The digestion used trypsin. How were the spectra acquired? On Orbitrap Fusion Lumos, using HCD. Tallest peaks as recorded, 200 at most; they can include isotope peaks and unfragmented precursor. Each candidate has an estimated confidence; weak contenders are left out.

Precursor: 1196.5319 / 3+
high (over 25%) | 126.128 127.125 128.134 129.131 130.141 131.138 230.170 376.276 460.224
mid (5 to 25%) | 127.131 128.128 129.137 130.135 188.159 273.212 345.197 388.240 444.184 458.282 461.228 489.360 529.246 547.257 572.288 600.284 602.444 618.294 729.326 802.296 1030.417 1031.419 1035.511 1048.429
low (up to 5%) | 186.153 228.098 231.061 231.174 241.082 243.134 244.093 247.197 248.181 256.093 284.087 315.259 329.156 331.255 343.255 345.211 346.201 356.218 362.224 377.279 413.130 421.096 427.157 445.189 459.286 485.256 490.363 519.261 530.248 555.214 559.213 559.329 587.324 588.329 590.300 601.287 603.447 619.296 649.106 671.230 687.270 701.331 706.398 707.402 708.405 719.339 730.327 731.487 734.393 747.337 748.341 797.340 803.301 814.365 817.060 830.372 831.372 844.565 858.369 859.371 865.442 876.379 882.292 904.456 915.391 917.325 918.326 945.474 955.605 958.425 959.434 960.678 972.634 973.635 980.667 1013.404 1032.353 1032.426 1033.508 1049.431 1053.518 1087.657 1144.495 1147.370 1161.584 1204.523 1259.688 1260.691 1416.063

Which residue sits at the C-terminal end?
Lysine, symbol K.

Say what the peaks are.
tag reporter at 126.128, tag reporter at 127.125, tag reporter at 127.131, tag reporter at 128.128, tag reporter at 128.134, tag reporter at 129.131, tag reporter at 129.137, tag reporter at 130.135, tag reporter at 130.141, tag reporter at 131.138, whole tag at 230.170, whole tag isotope at 231.174, internal DRG at 329.156, b1 at 345.197, b1 isotope at 346.201, internal LEL at 356.218, y1 at 376.276, y1 isotope at 377.279, internal DRGD at 444.184, internal DRGD isotope at 445.189, b2 at 460.224, b2 isotope at 461.228, y2 at 489.360, y2 isotope at 490.363, b3-H3PO4 at 529.246, b3-H3PO4 isotope at 530.248, b4-H3PO4 at 600.284, b4-H3PO4 isotope at 601.287, y3 at 602.444, y3 isotope at 603.447, y10 2+ at 708.405, b5-H3PO4 at 729.326, b5-H3PO4 isotope at 730.327, y4 at 731.487, y5 at 844.565, b6-H3PO4 at 858.369, b6-H3PO4 isotope at 859.371, b7-H3PO4 at 915.391, y6-NH3 at 955.605, y6 at 972.634, b8-H3PO4 at 1030.417, b8-H3PO4 isotope at 1031.419, b8-H3PO4 2nd isotope at 1032.426, y7 at 1087.657

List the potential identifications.
[TMT6plex]-DDS[Phospho]AEEGDLLDDDDNEDRGDDQLELIK[TMT6plex]
Estimated confidence: 99%

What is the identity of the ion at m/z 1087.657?
m/z 1087.657: y7, the last 7 residues (DQLELIK), charge 1+.

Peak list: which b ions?
b1 and b2.